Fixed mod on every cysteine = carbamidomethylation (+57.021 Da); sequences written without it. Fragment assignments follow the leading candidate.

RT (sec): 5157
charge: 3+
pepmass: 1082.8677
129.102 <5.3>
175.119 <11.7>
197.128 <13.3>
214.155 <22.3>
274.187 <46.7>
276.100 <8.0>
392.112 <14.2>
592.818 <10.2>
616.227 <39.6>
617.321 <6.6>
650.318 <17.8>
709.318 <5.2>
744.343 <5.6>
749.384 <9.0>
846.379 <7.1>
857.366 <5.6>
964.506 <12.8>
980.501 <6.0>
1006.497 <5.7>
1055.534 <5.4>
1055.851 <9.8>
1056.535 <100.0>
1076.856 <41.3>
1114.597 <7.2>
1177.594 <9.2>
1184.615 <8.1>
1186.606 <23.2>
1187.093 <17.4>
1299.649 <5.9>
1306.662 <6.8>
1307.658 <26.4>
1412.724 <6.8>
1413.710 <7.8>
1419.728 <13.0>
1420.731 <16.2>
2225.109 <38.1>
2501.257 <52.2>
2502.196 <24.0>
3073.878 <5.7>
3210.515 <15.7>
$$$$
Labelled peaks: {"175.119": "y1+", "214.155": "a2+", "274.187": "y2+", "392.112": "int DEM[Oxidation]", "592.818": "y10++", "616.227": "b5-NH3+", "617.321": "y5+", "650.318": "y11++", "846.379": "y7+", "857.366": "b7-H2O+", "1056.535": "y9+", "1076.856": "precursor-H2O+++", "1177.594": "y20-H2O++", "1184.615": "y10+", "1186.606": "y20++", "1299.649": "y11+", "1307.658": "y22++", "1412.724": "y12+", "2225.109": "y19+", "2501.257": "y21+"}
Candidates, best first: {"QLDEM[Oxidation]IEFITEQNNILDKPINDLDDVR": "90%"}
Theoretical neutral mass: 3245.5762 Da | Intensity explained: 71% | Bond coverage: 12 of 26 | Species: Drosophila melanogaster | Observed mass: 3245.581 Da | Order taken from the database: Q1-M5, I9-I15, P19-I20, N21-D22, L23-D25

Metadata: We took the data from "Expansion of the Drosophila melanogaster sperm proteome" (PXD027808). Organism of origin: Drosophila melanogaster. Sample conditions: strain: w1118; material: sperm from seminal vesicles; time: 7 days old; medium: cornmeal medium. The digesting enzyme was trypsin. The instrument used was Q Exactive.